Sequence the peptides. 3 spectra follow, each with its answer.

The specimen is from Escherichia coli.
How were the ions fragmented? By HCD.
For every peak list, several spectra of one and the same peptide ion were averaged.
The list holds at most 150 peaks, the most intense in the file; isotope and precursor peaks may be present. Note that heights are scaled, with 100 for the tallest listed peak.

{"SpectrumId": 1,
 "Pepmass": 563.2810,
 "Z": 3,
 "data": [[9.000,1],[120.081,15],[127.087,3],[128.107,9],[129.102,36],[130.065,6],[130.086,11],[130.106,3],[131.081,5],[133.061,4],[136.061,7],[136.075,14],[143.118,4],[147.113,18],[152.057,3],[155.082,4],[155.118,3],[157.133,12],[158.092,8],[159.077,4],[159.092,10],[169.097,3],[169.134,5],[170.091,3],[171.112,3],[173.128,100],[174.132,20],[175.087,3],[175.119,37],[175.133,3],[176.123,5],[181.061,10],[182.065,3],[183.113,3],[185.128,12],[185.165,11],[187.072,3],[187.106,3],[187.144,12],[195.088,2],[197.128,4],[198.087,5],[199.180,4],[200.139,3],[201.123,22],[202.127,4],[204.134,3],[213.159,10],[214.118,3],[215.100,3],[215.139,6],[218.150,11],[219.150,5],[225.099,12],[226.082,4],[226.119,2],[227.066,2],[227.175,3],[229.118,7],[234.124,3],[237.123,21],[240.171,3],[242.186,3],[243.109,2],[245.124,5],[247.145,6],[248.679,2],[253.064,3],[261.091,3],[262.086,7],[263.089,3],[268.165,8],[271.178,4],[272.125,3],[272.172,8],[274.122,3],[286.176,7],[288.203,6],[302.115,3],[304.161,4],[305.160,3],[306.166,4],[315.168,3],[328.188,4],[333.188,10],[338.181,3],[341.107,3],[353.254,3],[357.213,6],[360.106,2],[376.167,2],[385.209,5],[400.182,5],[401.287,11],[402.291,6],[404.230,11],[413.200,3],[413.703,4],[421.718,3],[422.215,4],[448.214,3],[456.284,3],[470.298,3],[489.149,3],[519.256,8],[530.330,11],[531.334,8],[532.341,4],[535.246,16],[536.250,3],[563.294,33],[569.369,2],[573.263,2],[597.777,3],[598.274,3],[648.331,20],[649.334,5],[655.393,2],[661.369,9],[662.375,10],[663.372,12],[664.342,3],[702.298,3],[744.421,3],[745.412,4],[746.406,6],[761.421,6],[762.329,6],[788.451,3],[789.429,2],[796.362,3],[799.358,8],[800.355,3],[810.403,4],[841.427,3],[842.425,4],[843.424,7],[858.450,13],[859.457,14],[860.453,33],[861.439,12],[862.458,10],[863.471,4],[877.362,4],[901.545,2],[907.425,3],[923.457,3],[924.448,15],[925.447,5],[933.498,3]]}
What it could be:
1. LKDLVNQDGGEN(+0.98)WAK, 90%
Ions assigned: 129.102 -> y1-H2O; 201.123 -> y2-NH3; 147.113 -> y1; 130.086 -> y1-NH3; 218.150 -> y2; 404.230 -> y3; 159.092 -> immonium W; 519.256 -> y4; 357.213 -> b3; 202.127 -> y2-NH3 M+1; 877.362 -> y8; 242.186 -> b2; 470.298 -> b4; 200.139 -> y2-H2O; 130.106 -> y1-H2O M+1; 569.369 -> b5

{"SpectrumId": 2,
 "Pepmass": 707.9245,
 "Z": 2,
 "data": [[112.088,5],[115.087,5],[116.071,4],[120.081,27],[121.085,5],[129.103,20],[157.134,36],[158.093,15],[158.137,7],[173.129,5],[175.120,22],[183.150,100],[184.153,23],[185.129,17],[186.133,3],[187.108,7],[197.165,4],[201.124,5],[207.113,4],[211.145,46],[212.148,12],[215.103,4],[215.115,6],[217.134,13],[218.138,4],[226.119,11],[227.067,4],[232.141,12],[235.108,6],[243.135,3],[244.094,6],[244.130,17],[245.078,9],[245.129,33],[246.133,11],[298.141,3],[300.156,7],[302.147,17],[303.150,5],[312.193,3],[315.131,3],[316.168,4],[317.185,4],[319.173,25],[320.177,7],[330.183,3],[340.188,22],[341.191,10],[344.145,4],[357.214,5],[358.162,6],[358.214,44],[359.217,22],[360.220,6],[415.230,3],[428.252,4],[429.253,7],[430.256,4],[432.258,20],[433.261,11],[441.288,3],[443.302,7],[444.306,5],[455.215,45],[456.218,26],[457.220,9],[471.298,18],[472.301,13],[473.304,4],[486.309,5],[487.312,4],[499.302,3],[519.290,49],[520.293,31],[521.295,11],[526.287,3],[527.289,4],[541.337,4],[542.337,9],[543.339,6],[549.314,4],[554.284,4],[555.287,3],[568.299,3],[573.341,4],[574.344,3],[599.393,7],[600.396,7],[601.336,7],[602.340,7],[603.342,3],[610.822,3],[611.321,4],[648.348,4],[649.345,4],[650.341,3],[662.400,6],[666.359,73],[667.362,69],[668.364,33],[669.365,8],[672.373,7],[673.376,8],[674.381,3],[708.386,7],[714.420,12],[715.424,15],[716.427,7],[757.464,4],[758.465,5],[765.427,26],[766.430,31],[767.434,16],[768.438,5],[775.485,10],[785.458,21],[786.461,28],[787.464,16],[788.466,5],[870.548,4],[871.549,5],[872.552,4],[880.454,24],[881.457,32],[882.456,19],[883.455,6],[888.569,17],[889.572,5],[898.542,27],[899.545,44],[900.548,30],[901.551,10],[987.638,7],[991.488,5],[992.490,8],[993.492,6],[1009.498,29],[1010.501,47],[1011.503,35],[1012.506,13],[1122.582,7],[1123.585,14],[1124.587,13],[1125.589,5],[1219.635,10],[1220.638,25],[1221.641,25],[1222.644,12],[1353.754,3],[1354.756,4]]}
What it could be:
1. LADQVILLNFLR, 90%
Ions assigned: 157.134 -> a2; 120.081 -> immonium F; 175.120 -> y1; 888.569 -> y7; 185.129 -> b2; 158.093 -> y1-NH3; 775.485 -> y6; 300.156 -> b3; 987.638 -> y8; 158.137 -> a2 M+1; 662.400 -> y5; 871.549 -> y7-NH3; 758.465 -> y6-NH3; 889.572 -> y7 M+1; 112.088 -> immonium R-NH3; 121.085 -> immonium F M+1; 527.289 -> b5; 549.314 -> y4; 872.552 -> y7-NH3 M+1; 186.133 -> b2 M+1

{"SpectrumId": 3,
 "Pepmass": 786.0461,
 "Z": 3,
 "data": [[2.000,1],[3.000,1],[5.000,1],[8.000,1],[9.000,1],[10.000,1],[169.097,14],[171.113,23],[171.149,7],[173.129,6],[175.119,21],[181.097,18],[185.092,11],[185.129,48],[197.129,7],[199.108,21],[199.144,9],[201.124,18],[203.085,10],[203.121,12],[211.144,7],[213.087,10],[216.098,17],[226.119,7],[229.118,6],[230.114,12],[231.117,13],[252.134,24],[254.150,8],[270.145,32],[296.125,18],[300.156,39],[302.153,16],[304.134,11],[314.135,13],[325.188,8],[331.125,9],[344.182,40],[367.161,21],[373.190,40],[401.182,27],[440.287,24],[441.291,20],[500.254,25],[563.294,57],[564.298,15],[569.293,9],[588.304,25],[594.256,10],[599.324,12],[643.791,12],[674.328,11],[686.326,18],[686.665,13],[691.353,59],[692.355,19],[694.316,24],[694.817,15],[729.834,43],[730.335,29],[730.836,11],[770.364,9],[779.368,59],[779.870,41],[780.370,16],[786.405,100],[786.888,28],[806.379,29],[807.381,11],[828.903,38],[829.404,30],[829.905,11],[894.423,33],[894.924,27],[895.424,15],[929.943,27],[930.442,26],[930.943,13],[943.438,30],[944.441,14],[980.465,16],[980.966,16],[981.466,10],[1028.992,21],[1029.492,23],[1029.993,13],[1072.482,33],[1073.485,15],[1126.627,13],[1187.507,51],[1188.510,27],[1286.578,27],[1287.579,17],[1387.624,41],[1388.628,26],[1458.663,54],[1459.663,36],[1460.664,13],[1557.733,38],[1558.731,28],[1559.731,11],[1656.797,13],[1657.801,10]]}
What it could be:
1. LADPTAMVVATVDEHDQPYQR, 99%
Ions assigned: 779.368 -> y13 2+; 691.353 -> y5; 563.294 -> y4; 1458.663 -> y12; 1187.507 -> y9; 185.129 -> b2; 729.834 -> y12 2+; 1387.624 -> y11; 779.870 -> y13 2+ M+1; 300.156 -> b3; 1557.733 -> y13; 828.903 -> y14 2+; 1459.663 -> y12 M+1; 1072.482 -> y8; 894.423 -> y15 2+; 270.145 -> int PTA; 943.438 -> y7; 829.404 -> y14 2+ M+1; 730.335 -> y12 2+ M+1; 806.379 -> y6; 1558.731 -> y13 M+1; 929.943 -> y16 2+; 1286.578 -> y10; 894.924 -> y15 2+ M+1; 401.182 -> int PTAM; 1188.510 -> y9 M+1; 930.442 -> y16 2+ M+1; 1388.628 -> y11 M+1; 500.254 -> int PTAMV; 694.316 -> y11 2+; 252.134 -> int PTA-H2O; 1029.492 -> y18 2+ M+1; 171.113 -> int VA; 175.119 -> y1; 1028.992 -> y18 2+; 199.108 -> int PT; 692.355 -> y5 M+1; 201.124 -> int TV; 296.125 -> int DPT-H2O; 181.097 -> int PT-H2O; 686.326 -> y18 3+; 1287.579 -> y10 M+1; 780.370 -> y13 2+ M+2; 980.465 -> y17 2+; 302.153 -> int AMV; 980.966 -> y17 2+ M+1; 564.298 -> y4 M+1; 895.424 -> y15 2+ M+2; 1073.485 -> y8 M+1; 694.817 -> y11 2+ M+1; 944.441 -> y7 M+1; 686.665 -> y18 3+ M+1; 1029.993 -> y18 2+ M+2; 930.943 -> y16 2+ M+2; 314.135 -> int DPT; 1460.664 -> y12 M+2; 231.117 -> int MV; 1656.797 -> y14; 643.791 -> y10 2+; 599.324 -> int PTAMVV; 203.121 -> int MV-CO; 829.905 -> y14 2+ M+2; 807.381 -> y6 M+1; 1559.731 -> y13 M+2; 304.134 -> int TAM; 674.328 -> y5-NH3; 185.092 -> int DP-CO; 730.836 -> y12 2+ M+2; 981.466 -> y17 2+ M+2; 213.087 -> int DP; 1657.801 -> y14 M+1; 203.085 -> int AM; 594.256 -> y9 2+; 770.364 -> y13-H2O 2+; 569.293 -> b6; 199.144 -> int VV; 171.149 -> int VV-CO; 226.119 -> int QP; 173.129 -> int TV-CO